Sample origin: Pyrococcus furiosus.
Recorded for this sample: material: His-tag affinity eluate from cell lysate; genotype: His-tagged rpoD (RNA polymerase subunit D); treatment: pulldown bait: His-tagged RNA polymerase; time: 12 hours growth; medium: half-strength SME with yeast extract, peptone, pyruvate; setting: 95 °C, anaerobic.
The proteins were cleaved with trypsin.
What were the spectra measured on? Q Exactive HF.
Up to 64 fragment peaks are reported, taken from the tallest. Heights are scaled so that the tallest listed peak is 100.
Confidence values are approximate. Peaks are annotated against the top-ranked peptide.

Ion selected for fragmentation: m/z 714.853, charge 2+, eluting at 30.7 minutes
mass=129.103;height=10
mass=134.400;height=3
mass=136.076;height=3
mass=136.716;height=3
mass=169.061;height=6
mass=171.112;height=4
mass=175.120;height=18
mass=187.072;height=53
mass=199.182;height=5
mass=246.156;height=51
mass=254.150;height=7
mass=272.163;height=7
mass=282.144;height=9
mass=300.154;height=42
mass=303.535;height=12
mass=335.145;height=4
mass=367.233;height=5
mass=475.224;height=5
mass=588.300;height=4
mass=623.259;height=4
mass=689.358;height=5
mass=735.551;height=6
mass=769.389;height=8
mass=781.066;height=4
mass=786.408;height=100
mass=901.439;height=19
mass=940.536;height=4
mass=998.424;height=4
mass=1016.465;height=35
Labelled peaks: y1 at 175.120, y2 at 246.156, y4 at 475.224, y5 at 588.300, y6 at 689.358, y7 at 786.408, y8 at 901.439, y9 at 1016.465, b2 at 187.072, b3 at 300.154, y7-NH3 at 769.389, b2-H2O at 169.061, b3-H2O at 282.144, a3 at 272.163, internal GL at 171.112
Leading candidate: EGLIDDPTLNDAR, high, 99%
PTMs: none; Calculated monoisotopic mass: 1427.6892 Da; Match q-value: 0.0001; Observed mass: 1427.691 Da; Stretches of unproven order: E1-G2, N10-D11